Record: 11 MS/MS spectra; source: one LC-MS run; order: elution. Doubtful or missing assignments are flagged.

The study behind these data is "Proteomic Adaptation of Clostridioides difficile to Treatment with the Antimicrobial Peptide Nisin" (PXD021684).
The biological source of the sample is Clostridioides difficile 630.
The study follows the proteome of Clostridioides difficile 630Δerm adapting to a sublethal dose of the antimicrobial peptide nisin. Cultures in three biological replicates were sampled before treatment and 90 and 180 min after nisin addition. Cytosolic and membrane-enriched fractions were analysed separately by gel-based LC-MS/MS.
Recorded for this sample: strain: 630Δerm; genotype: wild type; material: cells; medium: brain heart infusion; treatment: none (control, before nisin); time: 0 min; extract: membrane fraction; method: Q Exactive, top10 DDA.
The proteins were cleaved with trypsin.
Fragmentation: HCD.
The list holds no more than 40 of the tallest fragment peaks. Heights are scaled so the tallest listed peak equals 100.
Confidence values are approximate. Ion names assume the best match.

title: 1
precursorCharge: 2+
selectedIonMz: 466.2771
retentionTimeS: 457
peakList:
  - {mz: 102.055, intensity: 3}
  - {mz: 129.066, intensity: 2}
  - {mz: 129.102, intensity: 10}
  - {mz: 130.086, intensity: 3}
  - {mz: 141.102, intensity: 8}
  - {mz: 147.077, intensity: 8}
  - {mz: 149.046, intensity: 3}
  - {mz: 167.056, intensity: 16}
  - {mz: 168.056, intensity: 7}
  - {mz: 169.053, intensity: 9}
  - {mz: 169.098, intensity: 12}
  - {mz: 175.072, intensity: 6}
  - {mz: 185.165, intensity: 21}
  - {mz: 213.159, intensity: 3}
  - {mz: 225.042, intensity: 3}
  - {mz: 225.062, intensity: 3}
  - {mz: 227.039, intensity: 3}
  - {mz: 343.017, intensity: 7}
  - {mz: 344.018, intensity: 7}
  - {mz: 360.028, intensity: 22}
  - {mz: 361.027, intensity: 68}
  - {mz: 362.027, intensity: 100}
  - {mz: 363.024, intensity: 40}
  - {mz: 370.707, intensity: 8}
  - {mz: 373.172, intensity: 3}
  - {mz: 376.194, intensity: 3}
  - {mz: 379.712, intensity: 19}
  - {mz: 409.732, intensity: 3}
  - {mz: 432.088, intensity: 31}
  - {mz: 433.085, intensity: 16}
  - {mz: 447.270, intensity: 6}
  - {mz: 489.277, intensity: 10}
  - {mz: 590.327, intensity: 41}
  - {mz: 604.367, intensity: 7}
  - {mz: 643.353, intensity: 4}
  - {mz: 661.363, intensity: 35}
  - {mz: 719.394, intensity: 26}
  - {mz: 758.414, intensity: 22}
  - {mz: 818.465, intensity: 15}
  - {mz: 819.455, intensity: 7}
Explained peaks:
604.367: y(5)+
719.394: y(6)+
818.465: y(7)+
409.732: y(7)++
213.159: b(2)+
129.102: y(1)-H2O+
130.086: y(1)-NH3+
185.165: a(2)+
102.055: E immonium
Top candidate: IVDKELSK [very likely]

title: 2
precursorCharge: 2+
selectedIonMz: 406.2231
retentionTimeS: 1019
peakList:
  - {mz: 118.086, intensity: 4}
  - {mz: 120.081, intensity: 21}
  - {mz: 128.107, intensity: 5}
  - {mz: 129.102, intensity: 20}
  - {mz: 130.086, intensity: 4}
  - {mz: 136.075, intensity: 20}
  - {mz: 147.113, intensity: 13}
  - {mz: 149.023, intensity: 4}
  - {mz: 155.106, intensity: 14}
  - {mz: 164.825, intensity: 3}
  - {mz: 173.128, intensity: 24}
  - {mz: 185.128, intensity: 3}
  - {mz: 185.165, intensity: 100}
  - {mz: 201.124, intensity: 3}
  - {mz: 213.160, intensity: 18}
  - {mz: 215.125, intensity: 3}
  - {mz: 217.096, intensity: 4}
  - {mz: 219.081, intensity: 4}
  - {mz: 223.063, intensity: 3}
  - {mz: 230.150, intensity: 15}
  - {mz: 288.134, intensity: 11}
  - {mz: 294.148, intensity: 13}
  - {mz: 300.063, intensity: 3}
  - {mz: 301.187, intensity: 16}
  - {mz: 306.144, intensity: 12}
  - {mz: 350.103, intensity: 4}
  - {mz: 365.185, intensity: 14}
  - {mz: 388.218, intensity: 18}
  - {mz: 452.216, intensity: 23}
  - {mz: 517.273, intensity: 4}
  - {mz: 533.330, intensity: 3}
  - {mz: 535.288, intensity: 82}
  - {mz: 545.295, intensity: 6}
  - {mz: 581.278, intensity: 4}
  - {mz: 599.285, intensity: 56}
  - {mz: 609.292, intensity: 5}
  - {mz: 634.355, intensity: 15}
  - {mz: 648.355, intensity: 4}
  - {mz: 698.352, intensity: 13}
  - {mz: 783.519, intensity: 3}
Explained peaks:
147.113: y(1)+
294.148: y(2)+
365.185: y(3)+
452.216: y(4)+
599.285: y(5)+
698.352: y(6)+
213.160: b(2)+
129.102: y(1)-H2O+
130.086: y(1)-NH3+
230.150: y(2)-CH4SO+
301.187: y(3)-CH4SO+
388.218: y(4)-CH4SO+
535.288: y(5)-CH4SO+
581.278: y(5)-H2O+
634.355: y(6)-CH4SO+
185.165: a(2)+
219.081: internal-AM[Oxidation]
288.134: internal-FSA-H2O
306.144: internal-FSA
120.081: F immonium
Top candidate: LVFSAM[Oxidation]K [near certain]

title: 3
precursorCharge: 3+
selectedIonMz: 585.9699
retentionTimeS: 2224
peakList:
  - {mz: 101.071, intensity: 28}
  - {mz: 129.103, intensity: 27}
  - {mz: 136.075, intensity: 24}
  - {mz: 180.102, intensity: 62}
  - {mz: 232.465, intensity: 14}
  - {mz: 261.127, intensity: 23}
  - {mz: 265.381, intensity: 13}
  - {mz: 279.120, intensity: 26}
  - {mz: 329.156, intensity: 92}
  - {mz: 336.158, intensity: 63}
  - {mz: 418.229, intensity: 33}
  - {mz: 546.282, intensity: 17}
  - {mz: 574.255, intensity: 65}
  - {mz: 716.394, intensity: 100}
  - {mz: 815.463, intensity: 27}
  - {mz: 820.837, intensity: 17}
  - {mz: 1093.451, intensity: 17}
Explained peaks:
418.229: y(4)+
716.394: y(7)+
815.463: y(8)+
261.127: b(2)+
574.255: b(5)+
129.103: y(1)-H2O+
101.071: Q immonium
Top candidate: IM[Oxidation]PDTPAQAVGLQVGDK [very likely]

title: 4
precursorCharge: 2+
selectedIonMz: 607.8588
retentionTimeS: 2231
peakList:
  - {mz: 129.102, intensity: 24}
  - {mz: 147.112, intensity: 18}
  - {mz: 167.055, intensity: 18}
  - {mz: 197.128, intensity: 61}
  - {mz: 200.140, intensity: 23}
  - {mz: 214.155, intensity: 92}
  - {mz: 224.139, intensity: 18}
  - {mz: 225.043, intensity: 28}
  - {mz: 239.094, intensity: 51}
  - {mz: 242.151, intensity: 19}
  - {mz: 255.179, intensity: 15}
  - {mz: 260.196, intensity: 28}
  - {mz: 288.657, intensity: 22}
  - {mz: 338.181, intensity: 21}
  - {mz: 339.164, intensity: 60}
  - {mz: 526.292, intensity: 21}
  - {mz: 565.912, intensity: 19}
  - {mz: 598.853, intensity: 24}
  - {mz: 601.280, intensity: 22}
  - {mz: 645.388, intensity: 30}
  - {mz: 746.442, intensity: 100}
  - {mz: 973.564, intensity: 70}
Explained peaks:
147.112: y(1)+
260.196: y(2)+
645.388: y(6)+
746.442: y(7)+
973.564: y(9)+
242.151: b(2)+
129.102: y(1)-H2O+
224.139: b(2)-H2O+
338.181: b(3)-H2O+
339.164: b(3)-NH3+
214.155: a(2)+
598.853: p-H2O++
Top candidate: QLNITANSIIK [near certain]

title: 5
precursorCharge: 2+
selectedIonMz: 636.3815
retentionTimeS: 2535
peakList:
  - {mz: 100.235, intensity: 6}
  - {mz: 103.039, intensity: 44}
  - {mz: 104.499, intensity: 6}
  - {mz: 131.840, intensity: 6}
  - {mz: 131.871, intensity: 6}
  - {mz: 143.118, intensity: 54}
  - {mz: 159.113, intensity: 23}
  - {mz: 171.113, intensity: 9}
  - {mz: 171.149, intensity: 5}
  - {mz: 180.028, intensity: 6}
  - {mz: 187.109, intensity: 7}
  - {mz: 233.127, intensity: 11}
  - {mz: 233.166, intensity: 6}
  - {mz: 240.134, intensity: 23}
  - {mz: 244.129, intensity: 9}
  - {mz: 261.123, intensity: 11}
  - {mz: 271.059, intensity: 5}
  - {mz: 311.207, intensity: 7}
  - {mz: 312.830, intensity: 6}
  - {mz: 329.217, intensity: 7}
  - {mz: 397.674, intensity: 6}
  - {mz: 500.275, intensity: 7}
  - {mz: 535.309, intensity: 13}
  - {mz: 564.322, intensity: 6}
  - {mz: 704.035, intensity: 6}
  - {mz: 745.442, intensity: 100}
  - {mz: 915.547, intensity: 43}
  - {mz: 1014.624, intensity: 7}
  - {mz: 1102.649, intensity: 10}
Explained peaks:
535.309: y(5)+
745.442: y(7)+
915.547: y(9)+
1014.624: y(10)+
171.113: b(2)+
329.217: y(3)-H2O+
240.134: b(3)-H2O+
143.118: a(2)+
159.113: internal-SV-CO
187.109: internal-SV
244.129: internal-SVG
500.275: internal-PITST
Top candidate: GISVGIPITSTVK [very likely]

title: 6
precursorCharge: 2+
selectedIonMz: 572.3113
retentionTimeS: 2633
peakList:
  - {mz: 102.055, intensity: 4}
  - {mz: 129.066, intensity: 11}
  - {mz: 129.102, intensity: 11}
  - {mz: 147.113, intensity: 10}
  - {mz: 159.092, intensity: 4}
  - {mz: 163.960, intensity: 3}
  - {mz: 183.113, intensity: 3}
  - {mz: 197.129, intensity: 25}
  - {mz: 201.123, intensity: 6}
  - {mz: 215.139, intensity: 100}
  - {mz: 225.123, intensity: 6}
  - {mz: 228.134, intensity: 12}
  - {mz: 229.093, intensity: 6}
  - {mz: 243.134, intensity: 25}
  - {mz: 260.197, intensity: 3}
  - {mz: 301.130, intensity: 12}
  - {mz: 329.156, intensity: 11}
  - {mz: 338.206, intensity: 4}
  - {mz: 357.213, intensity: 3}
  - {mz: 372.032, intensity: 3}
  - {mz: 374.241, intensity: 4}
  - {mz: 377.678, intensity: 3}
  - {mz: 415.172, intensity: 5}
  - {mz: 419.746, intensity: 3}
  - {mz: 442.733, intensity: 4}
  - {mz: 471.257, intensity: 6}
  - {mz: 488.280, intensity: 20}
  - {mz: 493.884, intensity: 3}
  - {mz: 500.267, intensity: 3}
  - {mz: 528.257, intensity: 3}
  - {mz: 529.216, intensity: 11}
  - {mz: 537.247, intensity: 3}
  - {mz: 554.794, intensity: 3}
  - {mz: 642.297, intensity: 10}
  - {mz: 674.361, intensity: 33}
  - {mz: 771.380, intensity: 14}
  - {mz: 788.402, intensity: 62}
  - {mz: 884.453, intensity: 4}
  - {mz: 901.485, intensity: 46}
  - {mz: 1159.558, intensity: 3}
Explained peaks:
147.113: y(1)+
260.197: y(2)+
374.241: y(3)+
488.280: y(4)+
674.361: y(5)+
788.402: y(6)+
901.485: y(7)+
243.134: b(2)+
129.102: y(1)-H2O+
357.213: y(3)-NH3+
471.257: y(4)-NH3+
771.380: y(6)-NH3+
884.453: y(7)-NH3+
442.733: y(7)-NH3++
225.123: b(2)-H2O+
338.206: b(3)-H2O+
102.055: a(1)+
215.139: a(2)+
228.134: internal-LN
229.093: internal-NN
301.130: internal-NW
415.172: internal-NWN
528.257: internal-LNWN
529.216: internal-NWNN
159.092: W immonium
Top candidate: EILNWNNIK [near certain]

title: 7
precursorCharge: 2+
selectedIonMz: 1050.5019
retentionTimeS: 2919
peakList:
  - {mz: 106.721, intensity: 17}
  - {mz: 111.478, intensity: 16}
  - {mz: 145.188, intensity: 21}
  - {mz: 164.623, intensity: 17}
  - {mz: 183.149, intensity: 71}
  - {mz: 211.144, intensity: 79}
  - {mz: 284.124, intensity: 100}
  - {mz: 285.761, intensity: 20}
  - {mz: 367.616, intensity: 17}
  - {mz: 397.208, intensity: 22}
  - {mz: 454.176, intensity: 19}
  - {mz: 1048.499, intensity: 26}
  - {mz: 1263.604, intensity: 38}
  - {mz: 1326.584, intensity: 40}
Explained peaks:
1048.499: y(9)+
1326.584: y(11)+
284.124: b(3)+
397.208: b(4)+
Top candidate: DAPIYTIDYEQNLM[Oxidation]AAQK [toss-up]

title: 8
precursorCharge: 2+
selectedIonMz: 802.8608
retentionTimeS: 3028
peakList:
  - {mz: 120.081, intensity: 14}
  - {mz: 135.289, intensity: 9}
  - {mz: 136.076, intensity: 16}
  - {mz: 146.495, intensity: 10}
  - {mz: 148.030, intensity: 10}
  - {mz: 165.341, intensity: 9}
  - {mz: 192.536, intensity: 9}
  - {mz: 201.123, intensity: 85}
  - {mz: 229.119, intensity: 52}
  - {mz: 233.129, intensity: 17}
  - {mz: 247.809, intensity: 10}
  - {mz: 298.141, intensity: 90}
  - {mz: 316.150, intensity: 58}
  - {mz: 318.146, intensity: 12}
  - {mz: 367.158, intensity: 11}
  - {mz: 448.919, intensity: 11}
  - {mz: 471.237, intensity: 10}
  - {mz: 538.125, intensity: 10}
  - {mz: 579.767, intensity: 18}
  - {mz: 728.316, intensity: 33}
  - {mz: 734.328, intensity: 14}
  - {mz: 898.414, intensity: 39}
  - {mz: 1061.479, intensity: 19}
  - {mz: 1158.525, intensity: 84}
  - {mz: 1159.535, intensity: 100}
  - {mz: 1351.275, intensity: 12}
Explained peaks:
728.316: y(6)+
898.414: y(8)+
1061.479: y(9)+
1158.525: y(10)+
579.767: y(10)++
229.119: b(2)+
316.150: b(3)+
298.141: b(3)-H2O+
201.123: a(2)+
318.146: internal-PYG
136.076: Y immonium
1159.535: y(10)+ M+1
Top candidate: DLSMPYGISTDYDK [very likely]

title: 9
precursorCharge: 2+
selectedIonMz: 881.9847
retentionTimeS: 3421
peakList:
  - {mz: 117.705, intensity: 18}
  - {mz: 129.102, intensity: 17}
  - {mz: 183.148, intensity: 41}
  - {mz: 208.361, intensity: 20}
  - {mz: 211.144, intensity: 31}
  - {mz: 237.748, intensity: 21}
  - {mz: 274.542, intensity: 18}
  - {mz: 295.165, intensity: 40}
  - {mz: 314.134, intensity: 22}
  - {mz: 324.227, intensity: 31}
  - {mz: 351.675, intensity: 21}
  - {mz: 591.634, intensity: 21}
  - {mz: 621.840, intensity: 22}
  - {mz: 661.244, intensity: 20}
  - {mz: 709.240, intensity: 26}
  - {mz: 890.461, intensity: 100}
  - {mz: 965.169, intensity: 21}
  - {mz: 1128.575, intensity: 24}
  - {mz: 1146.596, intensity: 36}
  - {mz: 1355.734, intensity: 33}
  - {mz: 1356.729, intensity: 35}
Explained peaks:
295.165: y(2)+
890.461: b(7)+
1355.734: b(12)+
1128.575: b(10)-NH3+
324.227: internal-PII
1356.729: b(12)+ M+1
Top candidate: KIYENIEPGTPIILY [toss-up]

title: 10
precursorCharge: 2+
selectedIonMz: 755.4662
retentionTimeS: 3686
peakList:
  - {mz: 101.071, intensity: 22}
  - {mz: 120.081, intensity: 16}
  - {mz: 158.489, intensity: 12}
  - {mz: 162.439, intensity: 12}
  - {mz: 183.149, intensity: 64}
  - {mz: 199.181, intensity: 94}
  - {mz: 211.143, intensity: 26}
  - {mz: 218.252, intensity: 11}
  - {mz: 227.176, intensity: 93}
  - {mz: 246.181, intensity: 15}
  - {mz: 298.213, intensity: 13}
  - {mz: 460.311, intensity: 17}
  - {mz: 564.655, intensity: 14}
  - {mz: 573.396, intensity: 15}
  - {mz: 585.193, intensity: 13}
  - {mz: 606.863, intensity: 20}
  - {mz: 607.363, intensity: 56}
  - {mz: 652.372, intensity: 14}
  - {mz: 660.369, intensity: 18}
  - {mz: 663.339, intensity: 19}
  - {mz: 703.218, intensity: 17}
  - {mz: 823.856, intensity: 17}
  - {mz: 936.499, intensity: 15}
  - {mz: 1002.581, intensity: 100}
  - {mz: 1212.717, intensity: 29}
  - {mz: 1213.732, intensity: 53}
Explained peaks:
246.181: y(2)+
460.311: y(4)+
573.396: y(5)+
1002.581: y(9)+
1212.717: y(11)+
606.863: y(11)++
227.176: b(2)+
298.213: b(3)+
199.181: a(2)+
183.149: internal-PI-CO
211.143: internal-PI
Top candidate: ILAPISNEVITLVK [very likely]

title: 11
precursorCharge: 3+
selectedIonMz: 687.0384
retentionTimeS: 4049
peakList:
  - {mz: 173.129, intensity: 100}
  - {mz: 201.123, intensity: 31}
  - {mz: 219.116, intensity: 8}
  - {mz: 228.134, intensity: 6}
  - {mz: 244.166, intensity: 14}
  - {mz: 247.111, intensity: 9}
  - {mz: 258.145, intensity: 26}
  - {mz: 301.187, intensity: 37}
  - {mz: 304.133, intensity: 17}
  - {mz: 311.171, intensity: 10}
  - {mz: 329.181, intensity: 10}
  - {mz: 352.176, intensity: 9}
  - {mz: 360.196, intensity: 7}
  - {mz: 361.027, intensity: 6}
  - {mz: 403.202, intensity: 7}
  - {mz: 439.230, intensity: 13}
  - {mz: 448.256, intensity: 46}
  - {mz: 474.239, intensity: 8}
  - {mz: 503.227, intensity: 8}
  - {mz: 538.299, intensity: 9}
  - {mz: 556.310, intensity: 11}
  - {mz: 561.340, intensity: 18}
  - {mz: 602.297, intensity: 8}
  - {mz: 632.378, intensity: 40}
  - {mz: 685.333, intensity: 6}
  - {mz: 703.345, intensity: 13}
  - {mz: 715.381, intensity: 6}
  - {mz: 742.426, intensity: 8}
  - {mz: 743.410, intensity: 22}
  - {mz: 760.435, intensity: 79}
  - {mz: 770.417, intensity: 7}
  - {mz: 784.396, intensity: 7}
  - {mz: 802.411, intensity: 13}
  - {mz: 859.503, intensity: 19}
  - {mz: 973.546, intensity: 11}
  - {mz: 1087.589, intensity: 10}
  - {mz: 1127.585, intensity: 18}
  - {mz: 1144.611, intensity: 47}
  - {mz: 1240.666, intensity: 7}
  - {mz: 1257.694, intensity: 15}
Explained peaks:
244.166: y(2)+
301.187: y(3)+
448.256: y(4)+
561.340: y(5)+
632.378: y(6)+
760.435: y(7)+
859.503: y(8)+
973.546: y(9)+
1087.589: y(10)+
1144.611: y(11)+
1257.694: y(12)+
201.123: b(2)+
258.145: b(3)+
329.181: b(4)+
556.310: b(7)+
703.345: b(8)+
802.411: b(9)+
743.410: y(7)-NH3+
1127.585: y(11)-NH3+
1240.666: y(12)-NH3+
311.171: b(4)-H2O+
439.230: b(6)-H2O+
538.299: b(7)-H2O+
685.333: b(8)-H2O+
784.396: b(9)-H2O+
173.129: a(2)+
219.116: internal-VM[Oxidation]-CO
228.134: internal-VQ
247.111: internal-VM[Oxidation]
304.133: internal-GVM[Oxidation]
360.196: internal-M[Oxidation]VI
403.202: internal-GVM[Oxidation]V
Top candidate: SLGAAGVM[Oxidation]VIGNNVQAIFGPK [near certain]